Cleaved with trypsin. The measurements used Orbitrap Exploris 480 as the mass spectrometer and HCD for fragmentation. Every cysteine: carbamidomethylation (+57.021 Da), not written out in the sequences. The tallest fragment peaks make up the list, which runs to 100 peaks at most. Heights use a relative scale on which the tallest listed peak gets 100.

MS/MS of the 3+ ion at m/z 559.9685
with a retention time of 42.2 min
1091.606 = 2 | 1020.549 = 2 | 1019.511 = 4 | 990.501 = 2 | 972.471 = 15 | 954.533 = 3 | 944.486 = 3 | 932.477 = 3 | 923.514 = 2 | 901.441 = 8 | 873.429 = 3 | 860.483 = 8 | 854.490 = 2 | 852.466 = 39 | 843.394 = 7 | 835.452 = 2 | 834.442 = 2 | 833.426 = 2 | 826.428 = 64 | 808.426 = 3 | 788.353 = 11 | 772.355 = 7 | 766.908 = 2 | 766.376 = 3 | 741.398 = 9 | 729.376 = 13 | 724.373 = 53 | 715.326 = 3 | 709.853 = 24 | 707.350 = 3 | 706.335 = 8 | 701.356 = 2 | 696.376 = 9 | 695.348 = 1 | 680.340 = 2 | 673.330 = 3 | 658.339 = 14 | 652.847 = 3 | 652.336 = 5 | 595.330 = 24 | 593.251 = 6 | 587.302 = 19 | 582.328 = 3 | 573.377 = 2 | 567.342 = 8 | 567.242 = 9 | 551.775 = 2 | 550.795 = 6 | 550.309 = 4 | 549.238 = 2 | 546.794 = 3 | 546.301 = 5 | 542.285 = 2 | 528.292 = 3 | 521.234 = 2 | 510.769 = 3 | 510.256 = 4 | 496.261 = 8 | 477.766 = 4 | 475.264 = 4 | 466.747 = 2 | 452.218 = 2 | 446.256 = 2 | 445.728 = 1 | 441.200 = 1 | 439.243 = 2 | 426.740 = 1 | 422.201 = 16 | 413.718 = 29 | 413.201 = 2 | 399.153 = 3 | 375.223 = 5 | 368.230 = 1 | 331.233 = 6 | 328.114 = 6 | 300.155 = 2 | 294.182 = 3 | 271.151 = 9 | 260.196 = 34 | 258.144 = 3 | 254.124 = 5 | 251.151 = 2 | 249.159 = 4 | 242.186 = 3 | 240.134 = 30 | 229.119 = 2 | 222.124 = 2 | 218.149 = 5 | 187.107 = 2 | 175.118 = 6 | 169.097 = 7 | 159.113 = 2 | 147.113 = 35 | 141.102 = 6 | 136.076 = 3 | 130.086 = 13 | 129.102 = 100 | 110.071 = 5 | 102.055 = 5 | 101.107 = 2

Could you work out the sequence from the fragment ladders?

The precursor ion (m/z 559.9685, charge 3+) has a neutral mass of 1676.884 Da.

The y series is read from the C-terminus and starts from water plus a proton (19.018):
y1 147.113: +128.095 = K
y2 260.196: +113.083 = L/I
y3 375.223: +115.027 = D
y5 587.302: +212.079 = tentatively D + P, order unknown
y6 658.339: +71.037 = A
y7 729.376: +71.037 = A
y8 826.428: +97.052 = P
End of the y ladder to MH+: 851.46 = unidentified residues

b series, N-terminal end first, starting from the mass of a proton (1.007):
b2 271.151: +270.144 = tentatively N + R, order unknown
b4 439.243: +168.092 = tentatively A + P, order unknown
b5 496.261: +57.018 = G
b6 595.330: +99.069 = V
b7 724.373: +129.043 = E
b8 852.466: +128.093 = K
b10 1020.549: +168.083 = tentatively A + P, order unknown

These singly charged ions give only part of the sequence: [270.144 Da][168.092 Da]GVEKPAA[212.079 Da]DLK. L is written for L/I.

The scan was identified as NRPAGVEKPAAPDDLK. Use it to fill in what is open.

- NR: calculated 270.144, observed 270.144
- PA: calculated 168.090, observed 168.092
- PD: calculated 212.080, observed 212.079
Whole peptide: calculated 1676.885 Da, measured 1676.884.

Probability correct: 99%
Fragment assignments: {"101.107": "immonium K", "102.055": "immonium E", "129.102": "y1-18", "130.086": "y1-17", "141.102": "PA-28 internal", "147.113": "y1", "169.097": "PA internal", "229.119": "VE internal", "240.134": "PAA internal", "242.186": "y2-18", "254.124": "b2-17", "258.144": "EK internal", "260.196": "y2", "271.151": "b2", "328.114": "PDD internal", "368.230": "KPAA internal", "375.223": "y3", "399.153": "APDD internal", "413.718": "y8^2", "426.740": "b8^2", "439.243": "b4", "441.200": "PDDL internal", "466.747": "b9-17^2", "475.264": "b9^2", "477.766": "y9^2", "496.261": "b5", "542.285": "y10^2", "546.301": "b11^2", "567.242": "PAAPDD internal", "587.302": "y5", "595.330": "b6", "652.336": "b13^2", "658.339": "y6", "696.376": "a7", "707.350": "b7-17", "709.853": "b14^2", "724.373": "b7", "729.376": "y7", "808.426": "y8-18", "826.428": "y8", "852.466": "b8", "1020.549": "b10"}